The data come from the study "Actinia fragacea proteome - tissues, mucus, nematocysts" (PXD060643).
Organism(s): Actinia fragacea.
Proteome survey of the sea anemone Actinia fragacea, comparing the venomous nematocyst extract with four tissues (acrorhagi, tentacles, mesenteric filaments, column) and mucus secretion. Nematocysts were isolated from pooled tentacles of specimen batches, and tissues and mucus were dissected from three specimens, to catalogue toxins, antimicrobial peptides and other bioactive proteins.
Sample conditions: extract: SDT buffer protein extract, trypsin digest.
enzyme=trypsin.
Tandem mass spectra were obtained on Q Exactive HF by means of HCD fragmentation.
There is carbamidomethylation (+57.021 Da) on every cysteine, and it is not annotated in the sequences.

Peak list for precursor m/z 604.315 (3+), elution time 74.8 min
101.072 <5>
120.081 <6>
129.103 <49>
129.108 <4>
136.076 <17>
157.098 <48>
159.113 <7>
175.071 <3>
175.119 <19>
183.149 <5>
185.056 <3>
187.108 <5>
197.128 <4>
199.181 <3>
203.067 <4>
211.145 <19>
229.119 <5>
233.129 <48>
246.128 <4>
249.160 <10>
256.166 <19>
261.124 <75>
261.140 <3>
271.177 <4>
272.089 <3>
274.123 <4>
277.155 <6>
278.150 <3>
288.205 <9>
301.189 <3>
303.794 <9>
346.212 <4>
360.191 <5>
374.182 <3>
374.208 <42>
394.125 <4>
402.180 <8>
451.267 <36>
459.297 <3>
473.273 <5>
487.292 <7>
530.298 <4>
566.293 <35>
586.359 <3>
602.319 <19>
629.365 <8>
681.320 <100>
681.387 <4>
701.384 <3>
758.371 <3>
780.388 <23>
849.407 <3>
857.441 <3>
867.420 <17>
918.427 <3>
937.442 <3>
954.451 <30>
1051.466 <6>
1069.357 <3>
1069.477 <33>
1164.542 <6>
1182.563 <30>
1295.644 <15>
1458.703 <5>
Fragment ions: 175.119 is y1 +R; 288.205 is y2 +L; 451.267 is y3 +Y; 566.293 is y4 +D; 681.320 is y5 +D; 780.388 is y6 +V; 867.420 is y7 +S; 954.451 is y8 +S; 1069.477 is y9 +D; 1182.563 is y10 +L; 1295.644 is y11 +I; 1458.703 is y12 +Y; 157.098 is b2 +GV; 256.166 is b3 +V; 629.365 is b6 +PYI; 271.177 is y2-NH3; 849.407 is y7-H2O; 1051.466 is y9-H2O; 1164.542 is y10-H2O; 129.103 is a2; 159.113 is internal SV-CO; 175.071 is internal SS; 185.056 is internal DS-H2O; 187.108 is internal SV; 197.128 is internal VP; 203.067 is internal DS; 229.119 is internal LD; 233.129 is internal PY-CO; 249.160 is internal YI-CO; 261.124 is internal PY; 277.155 is internal YI; 360.191 is internal VPY; 374.208 is internal PYI; 394.125 is internal DDY; 473.273 is internal VPYI; 487.292 is internal PYIL; 602.319 is internal PYILD; 136.076 is immonium Y
Interpretation: GVVPYILDSSVDDYLR
ID confidence: very strong
Alternatives: none close
Calculated mass: 1809.9149 Da
Matched intensity: 86%
Bonds covered: 14 of 15
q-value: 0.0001
Source protein: Metalloendopeptidase (LOC116290089, A0A6P8HBG8)
Residues: 100-115
Residues whose order the peaks leave open: G1-V2